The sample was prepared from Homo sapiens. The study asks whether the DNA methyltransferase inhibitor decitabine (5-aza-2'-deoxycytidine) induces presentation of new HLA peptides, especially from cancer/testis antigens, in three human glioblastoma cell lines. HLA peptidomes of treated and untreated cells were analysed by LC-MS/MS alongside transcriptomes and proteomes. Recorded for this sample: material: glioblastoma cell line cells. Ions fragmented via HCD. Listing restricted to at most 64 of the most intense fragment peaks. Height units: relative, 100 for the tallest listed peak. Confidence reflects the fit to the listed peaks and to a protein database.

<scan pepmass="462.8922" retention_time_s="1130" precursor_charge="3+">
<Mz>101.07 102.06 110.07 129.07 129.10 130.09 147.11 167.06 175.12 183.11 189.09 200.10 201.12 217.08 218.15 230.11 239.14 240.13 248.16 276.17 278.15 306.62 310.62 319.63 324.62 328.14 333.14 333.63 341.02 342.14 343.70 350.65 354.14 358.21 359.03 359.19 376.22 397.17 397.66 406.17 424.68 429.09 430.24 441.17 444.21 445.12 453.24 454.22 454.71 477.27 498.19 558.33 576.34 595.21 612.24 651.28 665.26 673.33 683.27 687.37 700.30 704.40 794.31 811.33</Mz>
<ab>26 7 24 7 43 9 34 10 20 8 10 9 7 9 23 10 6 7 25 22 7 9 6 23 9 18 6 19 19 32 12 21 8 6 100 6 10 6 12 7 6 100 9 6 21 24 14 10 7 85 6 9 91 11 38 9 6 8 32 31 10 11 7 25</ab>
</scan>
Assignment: SQ(deam)HSGNAQVTQTK
P(correct): 99%
Modified residues: deamidation on Q2; Calculated mass: 1385.6535 Da; Precursor error: +0.9 ppm; Intensity explained: 58%; Protein match: ATP-dependent RNA helicase DDX1 (DDX1, Q92499); Position in protein: 269-281
Peak annotations: 147.11 (y1); 248.16 (y2); 376.22 (y3); 477.27 (y4); 239.14 (y4^2+); 576.34 (y5); 704.40 (y6); 217.08 (b2); 354.14 (b3); 441.17 (b4); 498.19 (b5); 612.24 (b6); 306.62 (b6^2+); 683.27 (b7); 342.14 (b7^2+); 811.33 (b8); 406.17 (b8^2+); 129.10 (y1-H2O); 130.09 (y1-NH3); 358.21 (y3-H2O); 359.19 (y3-NH3); 558.33 (y5-H2O); 687.37 (y6-NH3); 343.70 (y6-H2O^2+); 595.21 (b6-NH3); 665.26 (b7-H2O); 333.14 (b7-H2O^2+); 333.63 (b7-NH3^2+); 794.31 (b8-NH3); 397.17 (b8-H2O^2+); 397.66 (b8-NH3^2+); 189.09 (a2); 183.11 (internal VT-H2O); 200.10 (internal AQ); 201.12 (internal VT); 230.11 (internal TQ); 101.07 (imm(Q)); 110.07 (imm(H))